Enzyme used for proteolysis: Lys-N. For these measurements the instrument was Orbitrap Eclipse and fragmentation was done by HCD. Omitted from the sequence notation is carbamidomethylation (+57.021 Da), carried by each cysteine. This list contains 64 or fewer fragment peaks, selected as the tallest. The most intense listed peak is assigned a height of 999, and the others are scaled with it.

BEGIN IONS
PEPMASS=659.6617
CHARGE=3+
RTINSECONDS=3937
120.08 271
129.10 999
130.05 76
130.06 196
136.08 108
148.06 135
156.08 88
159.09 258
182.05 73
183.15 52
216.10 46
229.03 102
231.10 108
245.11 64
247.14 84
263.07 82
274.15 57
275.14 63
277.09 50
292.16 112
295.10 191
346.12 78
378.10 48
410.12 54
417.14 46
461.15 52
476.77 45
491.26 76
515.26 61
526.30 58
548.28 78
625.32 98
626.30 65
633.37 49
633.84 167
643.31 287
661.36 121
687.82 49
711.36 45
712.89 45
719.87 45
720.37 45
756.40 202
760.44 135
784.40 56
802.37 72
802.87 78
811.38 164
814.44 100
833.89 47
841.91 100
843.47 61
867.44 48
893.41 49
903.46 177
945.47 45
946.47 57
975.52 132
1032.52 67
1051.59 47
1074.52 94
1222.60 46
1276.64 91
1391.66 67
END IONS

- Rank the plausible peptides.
  KLVSQEEMEFIQRGGPE
ID confidence: near certain
Alternatives: none

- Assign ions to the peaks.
  148.06: y1, 245.11: y2, 515.26: y5, 643.31: y6, 756.40: y7, 903.46: y8, 1032.52: y9, 814.44: b7, 945.47: b8, 1074.52: b9, 130.05: y1-H2O, 626.30: y6-NH3, 120.08: imm F

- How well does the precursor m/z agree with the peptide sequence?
  Calculated m/z: 659.6631; error: -2.0 ppm.

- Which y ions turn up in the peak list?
  y1, y2, y5, y6, y7, y8 and y9.